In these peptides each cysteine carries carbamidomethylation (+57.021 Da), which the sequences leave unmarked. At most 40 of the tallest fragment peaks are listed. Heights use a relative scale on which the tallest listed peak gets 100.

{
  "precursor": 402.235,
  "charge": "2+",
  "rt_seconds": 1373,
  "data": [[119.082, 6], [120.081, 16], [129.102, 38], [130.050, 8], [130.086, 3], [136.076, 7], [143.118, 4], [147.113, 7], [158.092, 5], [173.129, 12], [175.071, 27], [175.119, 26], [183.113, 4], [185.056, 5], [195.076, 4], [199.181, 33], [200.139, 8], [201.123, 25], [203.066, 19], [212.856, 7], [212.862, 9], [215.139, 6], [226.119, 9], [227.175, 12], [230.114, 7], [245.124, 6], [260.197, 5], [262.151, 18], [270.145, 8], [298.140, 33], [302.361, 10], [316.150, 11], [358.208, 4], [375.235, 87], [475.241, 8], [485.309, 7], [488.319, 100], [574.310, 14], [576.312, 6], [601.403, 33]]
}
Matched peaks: [(175.119, "y1 +R"), (262.151, "y2 +S"), (375.235, "y3 +L"), (488.319, "y4 +I"), (601.403, "y5 +L"), (203.066, "b2 +DS"), (316.150, "b3 +L"), (158.092, "y1-NH3"), (245.124, "y2-NH3"), (358.208, "y3-NH3"), (185.056, "b2-H2O"), (298.140, "b3-H2O"), (175.071, "a2"), (173.129, "internal-SL-CO"), (183.113, "internal-SL-H2O"), (199.181, "internal-LI-CO"), (201.123, "internal-SL"), (227.175, "internal-LI")]
Putative peptide: DSLILSR (confidence 99%)
Modified residues: none
Monoisotopic mass: 802.4549 Da
Share of listed intensity explained: 70%
Bonds covered: 5 of 6
Residues whose order the peaks leave open: D1-S2

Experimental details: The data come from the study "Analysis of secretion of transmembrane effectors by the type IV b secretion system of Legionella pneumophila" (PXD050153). Biological source: Legionella pneumophila. Digestion was done with trypsin. Mass spectrometer Q Exactive, fragmentation HCD.